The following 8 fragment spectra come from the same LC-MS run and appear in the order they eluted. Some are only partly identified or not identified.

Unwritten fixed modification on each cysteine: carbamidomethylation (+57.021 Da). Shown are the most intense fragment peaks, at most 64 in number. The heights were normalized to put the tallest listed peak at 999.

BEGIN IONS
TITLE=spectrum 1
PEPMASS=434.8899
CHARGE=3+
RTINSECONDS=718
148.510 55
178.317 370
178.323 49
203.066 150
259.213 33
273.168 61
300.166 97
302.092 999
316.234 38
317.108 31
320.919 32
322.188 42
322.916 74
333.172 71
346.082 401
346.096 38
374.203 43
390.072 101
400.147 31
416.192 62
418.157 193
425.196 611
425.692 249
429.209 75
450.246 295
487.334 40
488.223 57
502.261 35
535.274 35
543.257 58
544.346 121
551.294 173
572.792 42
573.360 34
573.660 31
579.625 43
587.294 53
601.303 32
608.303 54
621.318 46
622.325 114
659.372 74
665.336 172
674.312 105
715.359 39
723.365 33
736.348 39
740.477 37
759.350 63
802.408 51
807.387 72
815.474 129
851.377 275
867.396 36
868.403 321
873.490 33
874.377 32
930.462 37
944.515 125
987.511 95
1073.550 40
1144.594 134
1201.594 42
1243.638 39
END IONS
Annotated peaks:
ion	m/z
y3 +DAK	333.172
y10	1144.594
y10(2+)	572.792
y11 +G	1201.594
y11(2+)	601.303
z6	674.312
z7 +K	802.408
z8 +Q	930.462
b10(2+)	543.257
c4	374.203
c5 +Q	502.261
c9	987.511
c11(2+) +DA	587.294
prec-17(3+)	429.209
Best candidate: TGPTQKELDDAK (highly likely, 90%)
Monoisotopic mass: 1301.6463 Da
Likely interfering peptide: DSNTGAFR, charge 2, m/z 434.20; its peaks: b2 203.066, b3 317.108, y2 322.188, b4 418.157, y4 450.246, y5 551.294, y6 665.336

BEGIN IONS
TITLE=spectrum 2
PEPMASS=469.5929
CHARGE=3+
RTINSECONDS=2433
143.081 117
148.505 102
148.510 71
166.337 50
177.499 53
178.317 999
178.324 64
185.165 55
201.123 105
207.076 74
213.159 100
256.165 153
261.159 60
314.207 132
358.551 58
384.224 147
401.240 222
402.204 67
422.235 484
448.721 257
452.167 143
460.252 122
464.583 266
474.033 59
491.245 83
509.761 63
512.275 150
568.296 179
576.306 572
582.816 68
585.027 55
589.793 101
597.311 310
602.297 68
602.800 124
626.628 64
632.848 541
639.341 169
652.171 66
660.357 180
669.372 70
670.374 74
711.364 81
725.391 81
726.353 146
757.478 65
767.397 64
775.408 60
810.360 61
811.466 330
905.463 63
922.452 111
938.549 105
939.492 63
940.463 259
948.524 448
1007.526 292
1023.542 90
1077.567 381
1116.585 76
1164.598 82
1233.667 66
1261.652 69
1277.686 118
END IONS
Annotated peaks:
ion	m/z
y9	1023.542
y9(2+)	512.275
y10(2+) +Q	576.306
y11(2+) +I	632.848
y11(3+)	422.235
z4	460.252
z5 +H	597.311
z6 +E	726.353
z9 +API	1007.526
z10(2+) +Q	568.296
z12(2+) +AI	660.357
b2 +AA	143.081
b3 +I	256.165
b4 +Q	384.224
c8	811.466
c9 +H	948.524
c10 +E	1077.567
c11 +S	1164.598
c12 +L	1277.686
c12(2+)	639.341
SL internal	201.123
Best candidate: AAIQAPIEHESLK (almost certain, 99%)
Monoisotopic mass: 1405.7565 Da

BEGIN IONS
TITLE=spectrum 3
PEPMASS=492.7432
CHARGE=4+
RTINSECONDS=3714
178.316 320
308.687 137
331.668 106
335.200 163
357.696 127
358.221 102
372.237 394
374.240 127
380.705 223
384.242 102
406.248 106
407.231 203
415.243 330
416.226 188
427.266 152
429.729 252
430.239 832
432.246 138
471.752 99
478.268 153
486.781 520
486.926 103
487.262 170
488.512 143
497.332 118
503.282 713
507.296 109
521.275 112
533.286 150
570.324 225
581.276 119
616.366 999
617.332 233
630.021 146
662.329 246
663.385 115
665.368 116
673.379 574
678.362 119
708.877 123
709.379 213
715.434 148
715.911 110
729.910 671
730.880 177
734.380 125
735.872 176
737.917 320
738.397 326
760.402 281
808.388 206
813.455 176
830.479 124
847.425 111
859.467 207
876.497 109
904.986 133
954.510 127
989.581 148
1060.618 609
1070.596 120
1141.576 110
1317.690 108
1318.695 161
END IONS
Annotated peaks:
ion	m/z
y4	374.240
y5 +E	503.282
y6 +L	616.366
y6(2+)	308.687
y9(2+) +GVG	415.243
z4	358.221
z5 +E	487.262
z9	813.455
z9(2+)	407.231
y15-18(2+)	730.880
Best candidate: AMESAATGCFLGVGLELGGK (more likely than not, 75%)
Likely interfering peptide: KM(ox)LTGVNVLADAVK, charge 3, m/z 492.28; its peaks: y4 432.246, y7 715.434, b7 760.402, b8 859.467

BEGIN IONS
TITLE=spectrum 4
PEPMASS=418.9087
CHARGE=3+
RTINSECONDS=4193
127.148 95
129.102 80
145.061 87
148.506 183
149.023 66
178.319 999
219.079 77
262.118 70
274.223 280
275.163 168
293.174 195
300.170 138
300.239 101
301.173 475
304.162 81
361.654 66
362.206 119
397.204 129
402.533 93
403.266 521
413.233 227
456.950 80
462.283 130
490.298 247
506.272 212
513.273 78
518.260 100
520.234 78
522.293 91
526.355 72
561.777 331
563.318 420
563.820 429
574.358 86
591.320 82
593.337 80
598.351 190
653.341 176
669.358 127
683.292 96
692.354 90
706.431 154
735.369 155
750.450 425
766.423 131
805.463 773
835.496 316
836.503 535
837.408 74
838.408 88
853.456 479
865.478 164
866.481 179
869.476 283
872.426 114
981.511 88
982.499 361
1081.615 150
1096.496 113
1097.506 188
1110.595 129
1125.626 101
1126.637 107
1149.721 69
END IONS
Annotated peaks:
ion	m/z
y4	522.293
y5 +F	669.358
y7 +SI	869.476
z4	506.272
z5 +F	653.341
z6 +I	766.423
z7 +S	853.456
z8 +E	982.499
z9 +K	1110.595
b2(2+) +KK	129.102
c2 +KK	274.223
c3 +E	403.266
c4 +S	490.298
c6 +IF	750.450
c7 +D	865.478
c9 +IF	1125.626
c9(2+)	563.318
prec-17(3+)	413.233
c9(2+)+i	563.820
c7+i	866.481
c9+i	1126.637
Best candidate: KKESIFDIFK (almost certain, 98%)
Monoisotopic mass: 1253.7020 Da

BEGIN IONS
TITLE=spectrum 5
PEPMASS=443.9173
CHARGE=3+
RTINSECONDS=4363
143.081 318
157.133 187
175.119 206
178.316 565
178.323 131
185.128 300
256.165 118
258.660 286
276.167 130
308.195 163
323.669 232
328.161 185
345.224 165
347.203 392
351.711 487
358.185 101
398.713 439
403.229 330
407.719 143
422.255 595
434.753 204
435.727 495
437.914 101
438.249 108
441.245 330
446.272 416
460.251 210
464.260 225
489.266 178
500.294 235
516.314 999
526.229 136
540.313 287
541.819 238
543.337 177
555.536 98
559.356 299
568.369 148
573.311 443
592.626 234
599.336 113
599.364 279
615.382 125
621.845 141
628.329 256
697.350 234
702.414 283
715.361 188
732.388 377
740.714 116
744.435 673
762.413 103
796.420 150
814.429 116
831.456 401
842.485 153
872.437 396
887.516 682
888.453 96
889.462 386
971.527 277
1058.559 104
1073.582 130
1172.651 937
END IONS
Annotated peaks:
ion	m/z
y1 +R	175.119
y3 +EV	403.229
y4 +I	516.314
y4(2+)	258.660
y5 +V	615.382
y5(2+)	308.195
y6 +S	702.414
y6(2+)	351.711
y11(2+)	573.311
z4	500.294
z5 +V	599.364
z8 +GVS	842.485
z9 +E	971.527
z10 +S	1058.559
z12(2+) +LA	621.845
b2 +AL	185.128
b3 +A	256.165
b7	628.329
b8 +S	715.361
b9 +V	814.429
c5	489.266
c8 +GVS	732.388
c9 +V	831.456
c11 +IE	1073.582
c12 +V	1172.651
b8-18	697.350
b9-18	796.420
a2	157.133
prec-18(3+)	437.914
prec-18(3+)+i	438.249
Best candidate: ALASEGVSVIEVR (almost certain, 99%)
Monoisotopic mass: 1328.7300 Da

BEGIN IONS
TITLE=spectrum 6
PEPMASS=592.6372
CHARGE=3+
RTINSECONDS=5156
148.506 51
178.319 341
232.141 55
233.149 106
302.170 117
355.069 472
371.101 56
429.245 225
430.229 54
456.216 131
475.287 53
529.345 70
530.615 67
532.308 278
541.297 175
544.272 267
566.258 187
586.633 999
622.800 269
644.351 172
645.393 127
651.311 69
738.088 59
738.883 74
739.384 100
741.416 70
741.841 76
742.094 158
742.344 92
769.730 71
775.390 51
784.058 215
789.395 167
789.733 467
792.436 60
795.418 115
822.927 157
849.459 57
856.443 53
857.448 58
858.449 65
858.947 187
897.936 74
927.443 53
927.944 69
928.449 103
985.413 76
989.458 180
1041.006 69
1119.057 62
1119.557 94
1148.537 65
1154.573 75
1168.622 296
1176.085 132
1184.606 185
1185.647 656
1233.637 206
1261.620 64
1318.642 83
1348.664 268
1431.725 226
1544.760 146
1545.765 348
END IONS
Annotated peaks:
ion	m/z
y4	475.287
y5 +G	532.308
y6 +I	645.393
y14(2+)	795.418
y14(3+)	530.615
z2 +TK	232.141
z7	792.436
z8 +G	849.459
z11 +WPT	1233.637
z12 +D	1348.664
z13(2+) +K	738.883
z15(2+) +AP	822.927
b8(2+)	456.216
b10(2+) +GY	566.258
b11(2+) +I	622.800
b12(2+) +G	651.311
c4	429.245
c5 +D	544.272
c8 +WPT	928.449
c10 +GY	1148.537
c11 +I	1261.620
c12 +G	1318.642
c13 +I	1431.725
c14 +N	1545.765
z2+1	233.149
c8-1	927.443
c14-1	1544.760
prec-18(3+)	586.633
z13(2+)+i	739.384
Best candidate: DAPKDWPTGYIGINTK (more likely than not, 75%); else DAPKDWPTGYLGINTK (less likely, 25%)
The I/L forms fit the peaks equally well.

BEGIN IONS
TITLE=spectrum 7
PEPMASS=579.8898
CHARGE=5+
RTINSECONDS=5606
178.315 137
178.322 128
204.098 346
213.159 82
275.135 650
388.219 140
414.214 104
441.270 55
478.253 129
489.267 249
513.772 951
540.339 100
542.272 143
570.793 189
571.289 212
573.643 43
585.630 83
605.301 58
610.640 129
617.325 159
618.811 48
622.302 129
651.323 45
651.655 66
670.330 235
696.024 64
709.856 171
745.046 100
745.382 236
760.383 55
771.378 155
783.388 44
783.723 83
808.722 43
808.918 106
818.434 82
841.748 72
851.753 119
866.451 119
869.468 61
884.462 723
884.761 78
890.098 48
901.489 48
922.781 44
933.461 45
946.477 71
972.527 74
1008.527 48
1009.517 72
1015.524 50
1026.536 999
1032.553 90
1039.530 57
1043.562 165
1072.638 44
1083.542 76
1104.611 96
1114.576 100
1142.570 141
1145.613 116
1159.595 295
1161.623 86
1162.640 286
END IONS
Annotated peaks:
ion	m/z
y15(3+)	610.640
y23(3+)	890.098
z15(3+)	605.301
z21(3+)	808.722
z22(3+) +V	841.748
z23(3+) +E	884.761
c7	760.383
c9 +SV	946.477
c10 +H	1083.542
c10(2+)	542.272
c14(2+)	808.918
c18(3+)	696.024
c19(3+) +F	745.046
c20(3+) +D	783.388
c24(3+)	922.781
c19(3+)+i	745.382
c20(3+)+i	783.723
Best candidate: INEVTADSVHEIKYDPTRFDFGDVK (highly likely, 90%)
Monoisotopic mass: 2894.4087 Da

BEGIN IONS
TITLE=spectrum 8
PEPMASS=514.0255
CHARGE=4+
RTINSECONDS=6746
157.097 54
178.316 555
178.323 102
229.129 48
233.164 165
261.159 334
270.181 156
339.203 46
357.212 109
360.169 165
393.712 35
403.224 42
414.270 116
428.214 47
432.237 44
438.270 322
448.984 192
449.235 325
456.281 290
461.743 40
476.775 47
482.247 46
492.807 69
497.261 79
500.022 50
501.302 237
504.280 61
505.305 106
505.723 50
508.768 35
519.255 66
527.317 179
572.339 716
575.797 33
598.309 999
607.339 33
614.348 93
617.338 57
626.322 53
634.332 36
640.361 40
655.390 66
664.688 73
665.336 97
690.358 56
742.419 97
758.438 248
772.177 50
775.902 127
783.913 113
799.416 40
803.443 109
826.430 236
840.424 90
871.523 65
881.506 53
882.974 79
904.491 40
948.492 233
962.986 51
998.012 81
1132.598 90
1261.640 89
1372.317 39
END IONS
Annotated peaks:
ion	m/z
y10(2+)	634.332
y12(2+) +WL	783.913
y14(3+) +PE	598.309
y14(4+)	448.984
z3 +LMR	403.224
z7(2+)	461.743
z8(2+) +D	519.255
z9(2+) +I	575.797
z10(2+) +T	626.322
z12(2+) +WL	775.902
z13(2+) +E	840.424
b2 +LF	261.159
c4	504.280
c5 +W	690.358
c6 +L	803.443
c7 +T	904.491
c9 +ID	1132.598
c10 +E	1261.640
c13(2+) +RPH	826.430
c14(2+) +L	882.974
c15(2+) +M	948.492
a2	233.164
y14(4+)+i	449.235
Best candidate: LFPEWLTIDERPHLMR (about even, 40%); else LFPEWLTLDERPHLMR (about even, 40%); else IFPEWLTLDERPHLMR (less likely, 15%)
The I/L forms fit the peaks equally well.

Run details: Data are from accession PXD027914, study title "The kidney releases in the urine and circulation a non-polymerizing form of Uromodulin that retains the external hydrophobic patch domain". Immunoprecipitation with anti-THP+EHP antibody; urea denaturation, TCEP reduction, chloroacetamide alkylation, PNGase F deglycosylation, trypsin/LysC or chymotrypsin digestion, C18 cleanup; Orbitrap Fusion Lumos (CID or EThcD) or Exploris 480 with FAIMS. Sample details: organism: Homo sapiens; method: Orbitrap Fusion Lumos, trypsin digest, EThcD. The proteins were cleaved with trypsin. The peptide ions were fragmented by EThcD.